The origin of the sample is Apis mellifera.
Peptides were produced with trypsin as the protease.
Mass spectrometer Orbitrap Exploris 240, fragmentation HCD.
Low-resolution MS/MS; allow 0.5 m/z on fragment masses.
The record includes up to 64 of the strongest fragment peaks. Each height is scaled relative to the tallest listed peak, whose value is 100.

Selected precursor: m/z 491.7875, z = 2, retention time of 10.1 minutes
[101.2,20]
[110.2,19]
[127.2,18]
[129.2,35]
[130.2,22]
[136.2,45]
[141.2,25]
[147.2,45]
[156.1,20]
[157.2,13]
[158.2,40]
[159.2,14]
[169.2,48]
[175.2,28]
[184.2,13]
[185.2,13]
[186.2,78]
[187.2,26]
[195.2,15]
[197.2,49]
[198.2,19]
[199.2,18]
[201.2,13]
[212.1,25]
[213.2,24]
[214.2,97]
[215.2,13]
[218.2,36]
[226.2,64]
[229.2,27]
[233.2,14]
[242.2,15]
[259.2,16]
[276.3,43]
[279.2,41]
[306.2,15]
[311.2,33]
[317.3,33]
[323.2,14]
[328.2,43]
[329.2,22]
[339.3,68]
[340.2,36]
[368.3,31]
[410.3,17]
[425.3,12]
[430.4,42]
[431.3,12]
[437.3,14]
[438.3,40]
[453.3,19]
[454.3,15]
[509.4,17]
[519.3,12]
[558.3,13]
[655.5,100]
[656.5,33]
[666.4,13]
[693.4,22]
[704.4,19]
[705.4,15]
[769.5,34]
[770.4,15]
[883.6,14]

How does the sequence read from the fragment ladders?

Precursor m/z 491.7875 at 2+ works out to 981.560 Da neutral mass.

y series, reading in from the C-terminus, initial value water plus a proton (19.018):
y1 147.2: +128.2 = K/Q
y2 218.2: +71.0 = A
y3 317.3: +99.1 = V
y4 430.4: +113.1 = L/I
y5 558.3: +127.9 = K/Q
y6 655.5: +97.2 = P
y7 769.5: +114.0 = N
y8 883.6: +114.1 = N
What remains between the final y ion and the whole peptide (MH+)? 99.0 = V

b series from the N-terminal end, starting value H+ (1.007):
b2 214.2: +213.2 = a gap that fits G + R, or N + V (order open)
b3 328.2: +114.0 = N
b4 425.3: +97.1 = P
b6 666.4: +241.1 = a gap that fits K/Q + L/I (order open)
Spacing between the final b ion and MH+ minus water: 298.2 = a gap of unknown composition

The peptide assignment is VNNPQIVAK, for which the calculated mass is 981.561 Da. These steps cannot tell L from I or K from Q.

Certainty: high
Ions assigned: y1 (147.2), y2 (218.2), y3 (317.3), y4 (430.4), y5 (558.3), y6 (655.5), y7 (769.5), y8 (883.6), b2 (214.2), b3 (328.2), b4 (425.3), b6 (666.4), y1-H2O (129.2), y2-NH3 (201.2), b2-NH3 (197.2), b3-NH3 (311.2), a2 (186.2), y4 isotope (431.3), y6 isotope (656.5), y7 isotope (770.4)